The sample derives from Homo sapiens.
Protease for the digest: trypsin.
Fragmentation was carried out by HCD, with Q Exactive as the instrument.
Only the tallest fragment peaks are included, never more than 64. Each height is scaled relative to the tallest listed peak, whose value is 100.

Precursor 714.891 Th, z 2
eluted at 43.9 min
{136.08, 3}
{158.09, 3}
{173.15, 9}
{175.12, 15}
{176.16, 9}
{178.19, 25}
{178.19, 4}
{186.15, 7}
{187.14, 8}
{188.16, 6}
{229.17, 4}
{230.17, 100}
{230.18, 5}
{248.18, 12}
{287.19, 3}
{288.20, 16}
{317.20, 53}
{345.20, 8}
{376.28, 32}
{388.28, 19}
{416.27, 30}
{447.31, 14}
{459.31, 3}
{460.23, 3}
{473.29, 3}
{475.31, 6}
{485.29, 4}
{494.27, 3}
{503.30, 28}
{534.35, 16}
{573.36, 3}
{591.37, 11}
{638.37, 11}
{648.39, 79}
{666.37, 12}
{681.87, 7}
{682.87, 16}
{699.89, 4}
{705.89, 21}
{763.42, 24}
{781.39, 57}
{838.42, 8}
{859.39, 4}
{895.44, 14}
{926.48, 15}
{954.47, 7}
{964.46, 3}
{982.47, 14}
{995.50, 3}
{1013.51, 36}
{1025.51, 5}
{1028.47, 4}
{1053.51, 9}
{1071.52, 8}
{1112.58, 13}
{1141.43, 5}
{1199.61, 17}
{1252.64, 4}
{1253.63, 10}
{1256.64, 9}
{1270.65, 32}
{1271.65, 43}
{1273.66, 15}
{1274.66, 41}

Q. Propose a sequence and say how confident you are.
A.
1. (tmt)-SVSYDGGSAK(tmt) [high, 99%]

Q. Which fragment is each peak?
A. 136.08 is Y immonium, 230.17 is intact tag, 317.20 is b1, 376.28 is y1, 388.28 is a2, 416.27 is b2, 447.31 is y2, 475.31 is a3, 485.29 is b3-H2O, 503.30 is b3, 534.35 is y3, 573.36 is y4-H2O, 591.37 is y4, 638.37 is a4, 648.39 is y5, 666.37 is b4, 705.89 is precursor-H2O++, 763.42 is y6, 781.39 is b5, 838.42 is b6, 895.44 is b7, 926.48 is y7, 954.47 is a8, 964.46 is b8-H2O, 982.47 is b8, 995.50 is y8-H2O, 1013.51 is y8, 1025.51 is a9, 1053.51 is b9, 1112.58 is y9

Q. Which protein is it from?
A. Carbonic anhydrase 3 (CA3, P07451), residues 48 to 57.

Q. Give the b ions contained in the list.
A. b1, b2, b3, b4, b5, b6, b7, b8 and b9.

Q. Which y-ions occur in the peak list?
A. y1, y2, y3, y4, y5, y6, y7, y8 and y9.

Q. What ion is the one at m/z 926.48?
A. m/z 926.48 represents y7, namely the last 7 residues (YDGGSAK), charge 1+.